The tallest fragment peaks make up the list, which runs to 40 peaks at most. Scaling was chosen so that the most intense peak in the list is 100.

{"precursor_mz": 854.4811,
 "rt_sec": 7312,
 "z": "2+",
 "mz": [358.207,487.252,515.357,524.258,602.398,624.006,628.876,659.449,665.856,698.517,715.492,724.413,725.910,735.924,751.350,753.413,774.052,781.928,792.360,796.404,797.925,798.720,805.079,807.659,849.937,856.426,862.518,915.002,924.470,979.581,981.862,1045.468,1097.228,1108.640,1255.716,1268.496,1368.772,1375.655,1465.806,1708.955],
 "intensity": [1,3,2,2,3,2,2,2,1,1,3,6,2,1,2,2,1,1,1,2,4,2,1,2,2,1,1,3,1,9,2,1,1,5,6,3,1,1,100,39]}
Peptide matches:
1) LEPLFETYLSVLRK 90%
PTMs: none | Calculated mass: 1706.9607 Da | Mass error: -7.6 ppm | Intensity explained: 15% | Protein: Keratin, type II cytoskeletal 4 (KRT4, P19013) | Position in protein: 184-197 | Taxon: Homo sapiens | Neutral mass: 1706.948 Da | Cleavage: one end was not made by the enzyme | Residues whose order the peaks leave open: L1-P3, T7-Y8, V11-K14
Annotated peaks:
| m/z | ion |
|---|---|
| 515.357 | y4 |
| 602.398 | y5 |
| 715.492 | y6 |
| 724.413 | y12-H2O(2+) |
| 979.581 | y8 |
| 1108.640 | y9 |
| 1255.716 | y10 |
| 1368.772 | y11 |

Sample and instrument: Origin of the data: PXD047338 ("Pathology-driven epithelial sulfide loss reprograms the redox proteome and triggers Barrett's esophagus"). The sample under study is from Homo sapiens. Conditions of this sample: material: esophageal biopsy. Enzyme used for proteolysis: trypsin. Instrument used: timsTOF Pro 2.